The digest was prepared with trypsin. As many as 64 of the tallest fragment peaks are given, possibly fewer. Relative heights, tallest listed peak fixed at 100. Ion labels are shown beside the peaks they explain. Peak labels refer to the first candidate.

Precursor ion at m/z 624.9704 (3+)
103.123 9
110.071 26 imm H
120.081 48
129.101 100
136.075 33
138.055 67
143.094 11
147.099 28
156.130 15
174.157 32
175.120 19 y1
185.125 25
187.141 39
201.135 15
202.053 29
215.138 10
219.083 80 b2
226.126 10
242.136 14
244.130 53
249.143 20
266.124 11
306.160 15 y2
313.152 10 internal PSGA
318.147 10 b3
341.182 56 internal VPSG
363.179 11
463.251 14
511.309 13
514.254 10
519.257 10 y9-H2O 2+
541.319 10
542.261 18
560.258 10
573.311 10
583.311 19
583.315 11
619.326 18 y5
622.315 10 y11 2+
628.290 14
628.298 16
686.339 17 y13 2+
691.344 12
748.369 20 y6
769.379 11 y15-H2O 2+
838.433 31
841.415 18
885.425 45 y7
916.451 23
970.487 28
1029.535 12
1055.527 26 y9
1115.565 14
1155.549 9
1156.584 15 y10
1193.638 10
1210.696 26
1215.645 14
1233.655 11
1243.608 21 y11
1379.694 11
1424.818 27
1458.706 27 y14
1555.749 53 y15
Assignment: AM(ox)VPSGASTGIHEALEMR
Estimated probability: 99%
Precursor error: +1.3 ppm | Matched intensity: 34% | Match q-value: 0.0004 | Observed mass: 1871.889 Da | Stretches of unproven order: A1-M2, G6-A7, G10-I11, A14-E16